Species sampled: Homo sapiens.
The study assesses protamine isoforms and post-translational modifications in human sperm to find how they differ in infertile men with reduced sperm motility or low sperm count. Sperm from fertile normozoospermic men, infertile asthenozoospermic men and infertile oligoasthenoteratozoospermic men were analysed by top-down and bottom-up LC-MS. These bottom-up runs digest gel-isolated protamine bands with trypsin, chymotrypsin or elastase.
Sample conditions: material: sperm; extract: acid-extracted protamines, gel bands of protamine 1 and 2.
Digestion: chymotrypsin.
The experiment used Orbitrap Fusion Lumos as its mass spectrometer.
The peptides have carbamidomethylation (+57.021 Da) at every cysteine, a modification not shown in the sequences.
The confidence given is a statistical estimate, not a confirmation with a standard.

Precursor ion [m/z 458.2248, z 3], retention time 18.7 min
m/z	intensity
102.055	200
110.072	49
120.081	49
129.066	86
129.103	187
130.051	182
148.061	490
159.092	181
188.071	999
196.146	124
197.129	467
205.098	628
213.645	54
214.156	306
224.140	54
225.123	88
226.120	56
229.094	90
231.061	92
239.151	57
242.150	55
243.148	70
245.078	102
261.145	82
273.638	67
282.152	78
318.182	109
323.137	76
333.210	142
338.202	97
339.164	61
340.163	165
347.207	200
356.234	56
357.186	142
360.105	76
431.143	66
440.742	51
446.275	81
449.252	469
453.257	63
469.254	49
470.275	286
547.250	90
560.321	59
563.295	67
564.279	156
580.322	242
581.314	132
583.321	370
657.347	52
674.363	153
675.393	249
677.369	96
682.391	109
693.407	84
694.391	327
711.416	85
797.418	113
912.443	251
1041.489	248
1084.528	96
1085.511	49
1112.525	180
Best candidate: VRTPEVDDEALE [0.99]
Mods: none
Theoretical neutral mass: 1371.6518 Da
Precursor mass error: +0.6 ppm
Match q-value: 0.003
From protein: Beta-lactoglobulin (LGB, P02754)
Position in protein: 139-150
Organism: Bos taurus
Neutral mass: 1371.653 Da
Cleavage: one end was not made by the enzyme
Peaks accounted for:
ion	m/z
imm E	102.06
y1-H2O	130.05
y1	148.06
b2-NH3	239.15
y2	261.15
internal-DDE	360.11
internal-DDEA	431.14
b5	583.32
b6	682.39
b7	797.42
b8	912.44
b9	1041.49
a10	1084.53
b10	1112.53